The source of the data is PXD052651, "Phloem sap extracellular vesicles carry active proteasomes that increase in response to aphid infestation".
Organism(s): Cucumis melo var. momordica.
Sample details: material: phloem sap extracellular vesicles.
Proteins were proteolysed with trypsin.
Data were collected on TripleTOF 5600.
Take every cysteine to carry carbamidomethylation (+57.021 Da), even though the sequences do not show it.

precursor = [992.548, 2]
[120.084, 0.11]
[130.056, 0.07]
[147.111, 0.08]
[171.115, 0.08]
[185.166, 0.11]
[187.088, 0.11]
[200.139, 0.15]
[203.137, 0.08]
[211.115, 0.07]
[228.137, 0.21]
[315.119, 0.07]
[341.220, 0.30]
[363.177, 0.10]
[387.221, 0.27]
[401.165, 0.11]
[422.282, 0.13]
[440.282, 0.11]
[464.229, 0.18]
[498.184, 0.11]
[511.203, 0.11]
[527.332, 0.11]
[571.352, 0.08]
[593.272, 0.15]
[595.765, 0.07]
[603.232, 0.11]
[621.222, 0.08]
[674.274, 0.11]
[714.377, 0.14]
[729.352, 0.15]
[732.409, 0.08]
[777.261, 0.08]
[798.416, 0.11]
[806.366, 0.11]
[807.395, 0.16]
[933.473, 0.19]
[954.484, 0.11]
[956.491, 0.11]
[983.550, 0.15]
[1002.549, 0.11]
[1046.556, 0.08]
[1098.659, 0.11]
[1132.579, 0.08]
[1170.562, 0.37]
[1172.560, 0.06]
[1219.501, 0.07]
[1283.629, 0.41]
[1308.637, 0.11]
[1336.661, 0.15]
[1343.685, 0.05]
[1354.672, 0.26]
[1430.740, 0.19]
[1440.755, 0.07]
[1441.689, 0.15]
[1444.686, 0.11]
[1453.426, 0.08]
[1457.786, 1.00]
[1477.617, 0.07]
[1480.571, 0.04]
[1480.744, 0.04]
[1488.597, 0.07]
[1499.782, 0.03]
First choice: QVIVSPNSLINSCLQAIK
ID confidence: strong, 90%
Modified residues: only the fixed ones; Chemical formula: C86H150N24O27S; Theoretical neutral mass: 1983.0823 Da; Share of listed intensity explained: 31%; Bond coverage: 8 of 17; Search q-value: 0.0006; Species: Cucumis melo; Stretches of unproven order: Q1-V2, P6-L9, N11-S12, C13-I17
Peak annotations:
[120.084, 0.11] (unknown)
[130.056, 0.07] (unknown)
[147.111, 0.08] (y1)
[171.115, 0.08] (unknown)
[185.166, 0.11] (unknown)
[187.088, 0.11] (unknown)
[200.139, 0.15] (a2)
[203.137, 0.08] (unknown)
[211.115, 0.07] (unknown)
[228.137, 0.21] (b2)
[315.119, 0.07] (unknown)
[341.220, 0.30] (b3)
[363.177, 0.10] (unknown)
[387.221, 0.27] (unknown)
[401.165, 0.11] (unknown)
[422.282, 0.13] (b4-H2O)
[440.282, 0.11] (b4)
[464.229, 0.18] (unknown)
[498.184, 0.11] (unknown)
[511.203, 0.11] (unknown)
[527.332, 0.11] (unknown)
[571.352, 0.08] (unknown)
[593.272, 0.15] (unknown)
[595.765, 0.07] (unknown)
[603.232, 0.11] (unknown)
[621.222, 0.08] (unknown)
[674.274, 0.11] (unknown)
[714.377, 0.14] (unknown)
[729.352, 0.15] (unknown)
[732.409, 0.08] (y6)
[777.261, 0.08] (unknown)
[798.416, 0.11] (unknown)
[806.366, 0.11] (unknown)
[807.395, 0.16] (unknown)
[933.473, 0.19] (y8)
[954.484, 0.11] (unknown)
[956.491, 0.11] (unknown)
[983.550, 0.15] (p-H2O++)
[1002.549, 0.11] (unknown)
[1046.556, 0.08] (y9)
[1098.659, 0.11] (unknown)
[1132.579, 0.08] (unknown)
[1170.562, 0.37] (unknown)
[1172.560, 0.06] (unknown)
[1219.501, 0.07] (unknown)
[1283.629, 0.41] (unknown)
[1308.637, 0.11] (unknown)
[1336.661, 0.15] (unknown)
[1343.685, 0.05] (y12-NH3)
[1354.672, 0.26] (unknown)
[1430.740, 0.19] (unknown)
[1440.755, 0.07] (y13-NH3)
[1441.689, 0.15] (unknown)
[1444.686, 0.11] (unknown)
[1453.426, 0.08] (unknown)
[1457.786, 1.00] (y13)
[1477.617, 0.07] (unknown)
[1480.571, 0.04] (unknown)
[1480.744, 0.04] (unknown)
[1488.597, 0.07] (unknown)
[1499.782, 0.03] (unknown)